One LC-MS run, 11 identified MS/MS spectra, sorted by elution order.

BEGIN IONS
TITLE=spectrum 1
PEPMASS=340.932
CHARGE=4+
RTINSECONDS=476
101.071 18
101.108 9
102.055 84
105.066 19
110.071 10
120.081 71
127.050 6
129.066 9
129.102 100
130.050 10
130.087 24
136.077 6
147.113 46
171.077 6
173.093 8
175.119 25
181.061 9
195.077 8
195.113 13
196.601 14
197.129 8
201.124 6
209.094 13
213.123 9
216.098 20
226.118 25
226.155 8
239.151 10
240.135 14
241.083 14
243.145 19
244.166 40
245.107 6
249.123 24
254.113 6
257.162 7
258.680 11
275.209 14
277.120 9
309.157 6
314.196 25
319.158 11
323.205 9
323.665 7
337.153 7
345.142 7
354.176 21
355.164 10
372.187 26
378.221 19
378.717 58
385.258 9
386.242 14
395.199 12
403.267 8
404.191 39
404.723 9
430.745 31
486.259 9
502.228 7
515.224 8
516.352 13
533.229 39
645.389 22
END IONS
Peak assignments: 147.113 y1 | 275.209 y2 | 403.267 y3 | 516.352 y4 | 258.680 y4++ | 645.389 y5 | 323.205 y5++ | 430.745 y7++ | 243.145 b2 | 372.187 b3 | 129.102 y1-H2O | 130.087 y1-NH3 | 385.258 y3-H2O | 386.242 y3-NH3 | 314.196 y5-H2O++ | 378.221 y6-H2O++ | 378.717 y6-NH3++ | 486.259 y8-H2O++ | 226.118 b2-NH3 | 354.176 b3-H2O | 355.164 b3-NH3 | 101.108 a1 | 345.142 internal-ESQ | 101.071 immonium Q | 102.055 immonium E
Matches:
  KNEESQEIQKK: almost certain
Modifications: none

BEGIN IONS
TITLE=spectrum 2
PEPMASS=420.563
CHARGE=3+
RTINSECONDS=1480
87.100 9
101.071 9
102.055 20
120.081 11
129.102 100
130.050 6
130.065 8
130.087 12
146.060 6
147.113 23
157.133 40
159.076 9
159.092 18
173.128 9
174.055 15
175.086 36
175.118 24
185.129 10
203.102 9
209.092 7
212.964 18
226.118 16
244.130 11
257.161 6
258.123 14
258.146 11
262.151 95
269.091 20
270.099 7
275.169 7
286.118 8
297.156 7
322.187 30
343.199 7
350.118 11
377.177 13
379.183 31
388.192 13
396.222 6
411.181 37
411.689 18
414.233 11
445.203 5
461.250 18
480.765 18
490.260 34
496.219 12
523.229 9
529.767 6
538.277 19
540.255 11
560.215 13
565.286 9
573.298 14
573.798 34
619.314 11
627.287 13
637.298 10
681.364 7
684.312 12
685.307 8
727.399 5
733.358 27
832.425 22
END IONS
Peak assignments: 147.113 y1 | 275.169 y2 | 461.250 y3 | 619.314 y5 | 733.358 y6 | 832.425 y7 | 480.765 y8++ | 538.277 y9++ | 573.798 y10++ | 185.129 b2 | 129.102 y1-H2O | 130.087 y1-NH3 | 257.161 y2-H2O | 258.146 y2-NH3 | 529.767 y9-NH3++ | 565.286 y10-NH3++ | 157.133 a2 | 414.233 internal-ADKV | 101.071 immonium Q | 159.092 immonium W
Matches:
  LADKVNSAWQK: almost certain
Modifications: none

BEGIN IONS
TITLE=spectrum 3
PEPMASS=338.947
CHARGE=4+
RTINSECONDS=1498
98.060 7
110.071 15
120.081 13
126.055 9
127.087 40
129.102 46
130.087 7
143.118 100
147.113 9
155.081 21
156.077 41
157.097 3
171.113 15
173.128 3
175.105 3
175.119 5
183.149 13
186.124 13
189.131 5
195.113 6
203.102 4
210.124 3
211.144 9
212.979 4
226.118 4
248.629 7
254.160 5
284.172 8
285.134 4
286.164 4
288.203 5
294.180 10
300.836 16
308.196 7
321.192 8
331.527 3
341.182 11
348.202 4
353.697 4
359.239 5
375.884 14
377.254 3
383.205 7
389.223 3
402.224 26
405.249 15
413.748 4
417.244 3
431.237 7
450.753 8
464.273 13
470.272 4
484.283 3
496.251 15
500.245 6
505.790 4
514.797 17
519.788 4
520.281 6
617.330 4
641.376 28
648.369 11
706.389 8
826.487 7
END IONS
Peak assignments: 147.113 y1 | 294.180 y2 | 431.237 y3 | 641.376 y5 | 321.192 y5++ | 826.487 y7 | 413.748 y7++ | 464.273 y8++ | 514.797 y9++ | 375.884 y10+++ | 648.369 y12++ | 171.113 b2 | 129.102 y1-H2O | 130.087 y1-NH3 | 505.790 y9-H2O++ | 210.124 b3-H2O | 143.118 a2 | 348.202 internal-PLH | 110.071 immonium H | 120.081 immonium F
Matches:
  GIGPTTGKPLHFK: almost certain
Modifications: none

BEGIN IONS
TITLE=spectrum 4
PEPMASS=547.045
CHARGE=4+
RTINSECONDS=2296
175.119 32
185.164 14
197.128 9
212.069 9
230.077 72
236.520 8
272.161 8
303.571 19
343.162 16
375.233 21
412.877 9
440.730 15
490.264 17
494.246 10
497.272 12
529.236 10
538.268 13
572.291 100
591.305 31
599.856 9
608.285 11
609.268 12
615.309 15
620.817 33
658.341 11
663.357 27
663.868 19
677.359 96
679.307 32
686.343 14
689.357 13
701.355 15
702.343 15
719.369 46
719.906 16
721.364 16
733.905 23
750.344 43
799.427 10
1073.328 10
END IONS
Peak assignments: 175.119 y1 | 375.233 y3 | 490.264 y4 | 591.305 y5 | 719.369 y6 | 572.291 b10++ | 620.817 b11++ | 677.359 b12++ | 733.905 b13++ | 701.355 y6-H2O | 702.343 y6-NH3
Matches:
  RVLATEDRSDPLIQTDTVR: highly likely
Modifications: none

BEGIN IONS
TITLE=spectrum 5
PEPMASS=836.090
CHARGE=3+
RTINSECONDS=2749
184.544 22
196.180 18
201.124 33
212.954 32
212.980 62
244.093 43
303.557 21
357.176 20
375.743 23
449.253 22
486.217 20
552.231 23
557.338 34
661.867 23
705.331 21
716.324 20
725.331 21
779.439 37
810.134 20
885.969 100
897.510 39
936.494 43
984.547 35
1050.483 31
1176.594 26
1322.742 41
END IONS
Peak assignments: 557.338 y5 | 897.510 y9 | 449.253 y9++ | 984.547 y10 | 1322.742 y13 | 661.867 y13++ | 885.969 y17++ | 936.494 y18++ | 244.093 b3-H2O | 357.176 b4-H2O | 486.217 b5-H2O | 201.124 internal-SL
Matches:
  SSSLEMTPYSTPQLSPAATPANKK: highly likely
Modifications: none

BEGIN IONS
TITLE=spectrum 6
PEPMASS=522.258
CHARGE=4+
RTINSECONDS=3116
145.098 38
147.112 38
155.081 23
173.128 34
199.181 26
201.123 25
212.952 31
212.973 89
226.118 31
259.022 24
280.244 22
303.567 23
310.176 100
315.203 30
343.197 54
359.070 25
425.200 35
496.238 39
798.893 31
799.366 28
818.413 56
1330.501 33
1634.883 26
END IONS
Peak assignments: 147.112 y1 | 310.176 y2 | 425.200 y3 | 496.238 y4 | 798.893 y14++ | 343.197 b4 | 155.081 b2-H2O | 226.118 b3-H2O | 145.098 a2 | 315.203 a4 | 173.128 internal-IS-CO | 201.123 internal-IS
Matches:
  ATAVM[+15.9949]PDGQFKDISLADYK: highly likely
Modifications: oxidation on M5

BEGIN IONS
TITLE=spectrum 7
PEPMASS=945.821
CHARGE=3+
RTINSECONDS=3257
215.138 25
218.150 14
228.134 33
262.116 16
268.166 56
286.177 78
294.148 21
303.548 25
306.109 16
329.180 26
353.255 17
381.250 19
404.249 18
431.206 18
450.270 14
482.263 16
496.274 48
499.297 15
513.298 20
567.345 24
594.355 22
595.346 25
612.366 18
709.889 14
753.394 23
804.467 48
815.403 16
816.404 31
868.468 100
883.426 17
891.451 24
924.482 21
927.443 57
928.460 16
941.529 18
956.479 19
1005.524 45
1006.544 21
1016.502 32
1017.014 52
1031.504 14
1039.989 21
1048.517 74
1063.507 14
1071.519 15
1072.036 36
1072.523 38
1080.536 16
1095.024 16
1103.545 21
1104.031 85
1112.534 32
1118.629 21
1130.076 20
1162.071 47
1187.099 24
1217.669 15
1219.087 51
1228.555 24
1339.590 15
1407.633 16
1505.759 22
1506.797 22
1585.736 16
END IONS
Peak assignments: 294.148 y2 | 431.206 y3 | 868.468 y7 | 1005.524 y8 | 1118.629 y9 | 1217.669 y10 | 709.889 y13++ | 753.394 y14++ | 891.451 y16++ | 1048.517 y19++ | 1112.534 y20++ | 1162.071 y21++ | 1219.087 y22++ | 286.177 b3 | 513.298 b5 | 612.366 b6 | 804.467 y7-CH4SO | 941.529 y8-CH4SO | 1039.989 y19-NH3++ | 1103.545 y20-H2O++ | 1104.031 y20-NH3++ | 1130.076 y21-CH4SO++ | 1187.099 y22-CH4SO++ | 268.166 b3-H2O | 381.250 b4-H2O | 496.274 b5-NH3 | 594.355 b6-H2O | 595.346 b6-NH3 | 1080.536 b21-H2O++ | 924.482 precursor-CH4SO+++ | 215.138 internal-TL | 228.134 internal-LN | 329.180 internal-TLN
Matches:
  LATLNVQGQEFESGGSVIHPLNLHM[+15.9949]K: almost certain
Modifications: oxidation on M25

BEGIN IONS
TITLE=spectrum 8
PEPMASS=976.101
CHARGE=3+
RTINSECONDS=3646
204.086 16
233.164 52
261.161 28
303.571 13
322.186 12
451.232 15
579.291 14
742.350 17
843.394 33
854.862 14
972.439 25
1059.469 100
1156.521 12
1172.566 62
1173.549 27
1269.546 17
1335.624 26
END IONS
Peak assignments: 322.186 y2 | 451.232 y3 | 579.291 y4 | 742.350 y5 | 843.394 y6 | 972.439 y7 | 1059.469 y8 | 1172.566 y9 | 1335.624 y10 | 261.161 b2 | 1156.521 b10 | 233.164 a2
Matches:
  LFEGENEHLSSM[+15.9949]NSYLSETYQEFR: highly likely
Modifications: oxidation on M12

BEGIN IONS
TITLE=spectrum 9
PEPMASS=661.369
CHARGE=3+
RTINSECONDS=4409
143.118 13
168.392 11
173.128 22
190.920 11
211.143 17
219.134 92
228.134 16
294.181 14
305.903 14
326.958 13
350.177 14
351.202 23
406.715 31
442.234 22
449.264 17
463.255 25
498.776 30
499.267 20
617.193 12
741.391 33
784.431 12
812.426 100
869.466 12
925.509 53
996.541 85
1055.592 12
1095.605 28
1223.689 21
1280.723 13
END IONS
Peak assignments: 219.134 y2 | 499.267 b5 | 741.391 b7 | 812.426 b8 | 406.715 b8++ | 925.509 b9 | 463.255 b9++ | 996.541 b10 | 498.776 b10++ | 1095.605 b11 | 1223.689 b12 | 869.466 y9-H2O | 784.431 a8 | 211.143 internal-PL | 228.134 internal-VQ
Matches:
  GGRVEIEAIAVQGPLTTASL: highly likely
Modifications: none

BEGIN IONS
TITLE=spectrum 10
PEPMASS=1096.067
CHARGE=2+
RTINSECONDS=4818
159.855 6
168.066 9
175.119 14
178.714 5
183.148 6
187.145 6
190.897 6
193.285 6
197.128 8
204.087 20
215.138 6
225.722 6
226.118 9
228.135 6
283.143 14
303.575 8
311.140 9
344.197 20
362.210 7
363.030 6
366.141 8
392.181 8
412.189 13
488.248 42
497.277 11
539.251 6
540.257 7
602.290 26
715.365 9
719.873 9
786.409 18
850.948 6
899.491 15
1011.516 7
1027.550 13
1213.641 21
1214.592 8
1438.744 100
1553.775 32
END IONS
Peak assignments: 175.119 y1 | 488.248 y4 | 602.290 y5 | 715.365 y6 | 786.409 y7 | 899.491 y8 | 1027.550 y9 | 1213.641 y10 | 1438.744 y12 | 719.873 y12++ | 1553.775 y13 | 215.138 b2 | 362.210 b3 | 197.128 b2-H2O | 344.197 b3-H2O | 187.145 a2 | 226.118 internal-PQ | 228.135 internal-LN | 283.143 internal-FY-CO | 311.140 internal-FY | 392.181 internal-YLD | 412.189 internal-TFY | 539.251 internal-FYLD | 540.257 internal-PQWQ
Matches:
  LTFYLDPQWQLALNPSER: almost certain
Modifications: none

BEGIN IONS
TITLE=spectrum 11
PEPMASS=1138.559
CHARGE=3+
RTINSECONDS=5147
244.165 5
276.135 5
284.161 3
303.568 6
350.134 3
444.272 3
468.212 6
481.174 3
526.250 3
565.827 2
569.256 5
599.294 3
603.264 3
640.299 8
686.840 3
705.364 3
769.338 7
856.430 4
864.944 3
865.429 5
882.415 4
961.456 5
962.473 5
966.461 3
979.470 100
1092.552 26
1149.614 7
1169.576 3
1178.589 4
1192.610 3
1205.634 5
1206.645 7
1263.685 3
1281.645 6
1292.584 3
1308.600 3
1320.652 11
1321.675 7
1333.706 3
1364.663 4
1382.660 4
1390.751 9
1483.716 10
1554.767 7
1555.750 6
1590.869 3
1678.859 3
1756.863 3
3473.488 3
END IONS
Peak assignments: 526.250 y4 | 640.299 y5 | 769.338 y6 | 882.415 y7 | 979.470 y8 | 1092.552 y9 | 1205.634 y10 | 1320.652 y11 | 1483.716 y12 | 1554.767 y13 | 1756.863 y15 | 1281.645 b12 | 864.944 b16++ | 961.456 y8-H2O | 1364.663 b13-H2O | 856.430 b16-NH3++ | 276.135 internal-FQ | 284.161 internal-PVS | 350.134 internal-AYD | 481.174 internal-MAYD | 569.256 internal-PIEND | 1206.645 y10 isotope
Matches:
  GFDPVSTVVHELTFQAMAYDLLPIENDTYK: highly likely
Modifications: none

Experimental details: The sample was sourced from Bos taurus. The sample: strain: German Holstein; material: kidney cortex and medulla; medium: total mixed ration, 15% crude protein. Digestion: trypsin. Mass spectrometer: Q Exactive HF.